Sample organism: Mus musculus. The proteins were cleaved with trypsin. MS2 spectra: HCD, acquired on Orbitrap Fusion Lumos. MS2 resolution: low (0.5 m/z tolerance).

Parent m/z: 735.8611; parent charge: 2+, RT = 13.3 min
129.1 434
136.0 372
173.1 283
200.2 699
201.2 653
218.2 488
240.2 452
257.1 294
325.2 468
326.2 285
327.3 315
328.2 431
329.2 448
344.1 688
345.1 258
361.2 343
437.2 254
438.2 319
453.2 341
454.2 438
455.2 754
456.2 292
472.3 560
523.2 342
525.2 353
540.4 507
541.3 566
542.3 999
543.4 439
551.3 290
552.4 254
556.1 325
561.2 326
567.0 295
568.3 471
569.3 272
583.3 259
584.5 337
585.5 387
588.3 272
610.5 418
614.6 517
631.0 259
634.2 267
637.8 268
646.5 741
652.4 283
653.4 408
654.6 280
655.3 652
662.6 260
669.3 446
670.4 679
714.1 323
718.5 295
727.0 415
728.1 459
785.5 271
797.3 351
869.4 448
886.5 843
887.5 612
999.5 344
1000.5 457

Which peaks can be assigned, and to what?
y5 = 542.3; y8 = 886.5; b5-NH3 = 455.2; y2-H2O = 200.2; b4 = 344.1; y6 = 670.4; y8 isotope = 887.5; b5 = 472.3; y2 = 218.2; b6-NH3 = 568.3; y5 isotope = 543.4; b5-H2O = 454.2; y3-H2O = 328.2; parent-H2O++ = 727.0; y9 = 999.5; b5-NH3 isotope = 456.2; b2 = 173.1; y6-H2O = 652.4; y7 = 785.5

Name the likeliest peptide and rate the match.
#1 DGNGQITDKPVQQA (99%)

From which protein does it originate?
Desmoglein-2 (Dsg2, O55111), residues 248 to 261.